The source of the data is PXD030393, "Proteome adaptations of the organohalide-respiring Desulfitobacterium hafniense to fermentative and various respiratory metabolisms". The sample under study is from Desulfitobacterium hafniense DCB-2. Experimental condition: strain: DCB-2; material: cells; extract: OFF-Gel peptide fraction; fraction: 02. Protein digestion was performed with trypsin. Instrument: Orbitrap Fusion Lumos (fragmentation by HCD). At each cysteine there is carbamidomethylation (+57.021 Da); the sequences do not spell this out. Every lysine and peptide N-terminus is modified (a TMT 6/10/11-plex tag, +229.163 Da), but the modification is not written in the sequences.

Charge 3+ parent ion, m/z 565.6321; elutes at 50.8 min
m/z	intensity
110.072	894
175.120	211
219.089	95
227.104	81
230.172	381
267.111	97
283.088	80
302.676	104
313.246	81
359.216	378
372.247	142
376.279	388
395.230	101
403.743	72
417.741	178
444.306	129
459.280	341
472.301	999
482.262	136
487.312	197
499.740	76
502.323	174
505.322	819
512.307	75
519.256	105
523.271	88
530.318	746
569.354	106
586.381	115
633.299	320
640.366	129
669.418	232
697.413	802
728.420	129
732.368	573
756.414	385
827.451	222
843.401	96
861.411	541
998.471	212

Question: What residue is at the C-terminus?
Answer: Arginine [R].

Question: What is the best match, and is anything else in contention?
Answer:
1) EIPQHEVNSQER (prob. 0.99)

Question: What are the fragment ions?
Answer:
175.120  y1
519.256  y4
633.299  y5
732.368  y6
861.411  y7
998.471  y8
499.740  y8²⁺
359.216  b1
472.301  b2
569.354  b3
697.413  b4
417.741  b5²⁺
482.262  b6²⁺
843.401  y7-H2O
444.306  a2
669.418  a4
267.111  internal HE
110.072  imm(H)
230.172  intact tag

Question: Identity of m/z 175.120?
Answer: Assignment for m/z 175.120: y1, i.e. the last residue (R), charge 1+.

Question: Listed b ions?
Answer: b1, b2, b3, b4, b5 and b6.

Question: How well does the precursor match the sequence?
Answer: Calc. m/z 565.6268, error +9.3 ppm.

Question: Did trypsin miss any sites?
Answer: The peptide contains none.